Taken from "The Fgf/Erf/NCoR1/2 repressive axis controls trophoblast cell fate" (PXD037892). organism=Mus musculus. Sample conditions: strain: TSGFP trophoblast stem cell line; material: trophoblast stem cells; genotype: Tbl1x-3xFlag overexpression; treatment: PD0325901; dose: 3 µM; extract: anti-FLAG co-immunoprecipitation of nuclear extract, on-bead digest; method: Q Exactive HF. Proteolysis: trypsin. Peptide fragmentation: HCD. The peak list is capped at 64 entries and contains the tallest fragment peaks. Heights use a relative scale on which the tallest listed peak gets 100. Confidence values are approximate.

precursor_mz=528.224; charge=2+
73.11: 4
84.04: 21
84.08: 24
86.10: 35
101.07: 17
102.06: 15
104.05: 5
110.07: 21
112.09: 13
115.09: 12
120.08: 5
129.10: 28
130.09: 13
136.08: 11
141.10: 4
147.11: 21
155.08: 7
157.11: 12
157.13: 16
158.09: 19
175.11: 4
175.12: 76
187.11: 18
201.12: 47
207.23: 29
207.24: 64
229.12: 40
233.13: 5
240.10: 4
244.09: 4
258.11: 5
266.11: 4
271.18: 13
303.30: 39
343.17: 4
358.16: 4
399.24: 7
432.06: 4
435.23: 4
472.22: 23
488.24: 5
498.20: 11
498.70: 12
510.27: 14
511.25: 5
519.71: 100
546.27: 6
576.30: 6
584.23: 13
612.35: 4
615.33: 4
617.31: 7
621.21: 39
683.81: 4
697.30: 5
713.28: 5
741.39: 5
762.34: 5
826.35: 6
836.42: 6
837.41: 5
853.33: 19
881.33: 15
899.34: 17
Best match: RGEEC[+45.9877]PYR
Estimated probability: 99%
Alternative assignments: none close
Mods: methylthio (MMTS) blocking on C5
Chemical formula: C42H66N14O14S2
Calculated mass: 1054.4324 Da
Bonds covered: 5 of 7
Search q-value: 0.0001
Source protein: Pre-mRNA-splicing factor RBM22 (Rbm22, Q8BHS3)
Precursor neutral mass: 1054.433 Da
Peak assignments: 175.12 y1, 435.23 y3, 584.23 y4, 713.28 y5, 899.34 y7, 343.17 b3, 472.22 b4, 621.21 b5, 881.33 b7, 157.11 y1-H2O, 158.09 y1-NH3, 853.33 a7, 519.71 parent-NH3++, 84.04 imm(E-H2O), 102.06 imm(E), 112.09 imm(R-NH3), 136.08 imm(Y)